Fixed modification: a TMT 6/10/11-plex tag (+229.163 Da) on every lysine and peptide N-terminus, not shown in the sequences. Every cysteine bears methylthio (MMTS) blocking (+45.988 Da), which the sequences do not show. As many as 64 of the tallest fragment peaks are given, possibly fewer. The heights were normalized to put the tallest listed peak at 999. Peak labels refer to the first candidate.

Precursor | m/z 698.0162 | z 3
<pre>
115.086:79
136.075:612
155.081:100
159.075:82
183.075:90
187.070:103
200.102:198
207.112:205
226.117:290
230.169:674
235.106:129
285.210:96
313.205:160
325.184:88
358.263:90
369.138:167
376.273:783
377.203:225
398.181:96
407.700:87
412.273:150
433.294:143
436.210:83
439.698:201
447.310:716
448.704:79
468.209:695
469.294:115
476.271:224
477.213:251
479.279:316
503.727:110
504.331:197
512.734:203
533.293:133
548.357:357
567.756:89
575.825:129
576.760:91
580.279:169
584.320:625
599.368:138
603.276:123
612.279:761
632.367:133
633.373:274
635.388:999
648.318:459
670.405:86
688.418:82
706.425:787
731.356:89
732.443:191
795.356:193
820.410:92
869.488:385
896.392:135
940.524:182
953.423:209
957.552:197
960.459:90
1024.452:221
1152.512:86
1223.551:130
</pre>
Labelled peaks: 376.273 y1 +K | 447.310 y2 +A | 548.357 y3 +T | 635.388 y4 +S | 706.425 y5 +A | 869.488 y6 +Y | 940.524 y7 +A | 377.203 b1 +M[+15.9949] | 476.271 b2 +V | 533.293 b3 +G | 648.318 b4 +D | 795.356 b5 +M[+15.9949] | 896.392 b6 +T | 953.423 b7 +G | 1024.452 b8 +A | 1152.512 b9 +Q | 1223.551 b10 +A | 358.263 y1-H2O | 688.418 y5-H2O | 412.273 b2-CH4SO | 469.294 b3-CH4SO | 584.320 b4-CH4SO | 731.356 b5-CH4SO | 960.459 b8-CH4SO | 159.075 internal TG | 200.102 internal AQ | 207.112 internal AY-CO | 235.106 internal AY | 136.075 imm(Y) | 230.169 whole tag
Assignment: M[+15.9949]VGDM[+15.9949]TGAQAYASTAK
Match confidence: high, 99%
Modified residues: oxidation on M1 and oxidation on M5
Theoretical neutral mass: 2091.0382 Da
Precursor mass error: -5.5 ppm
Share of listed intensity explained: 61%

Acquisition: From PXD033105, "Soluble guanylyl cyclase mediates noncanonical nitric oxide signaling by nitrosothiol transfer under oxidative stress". Organisms in this study: Mus musculus and Rattus norvegicus. Enzyme used for proteolysis: trypsin. These spectra were measured on Q Exactive HF.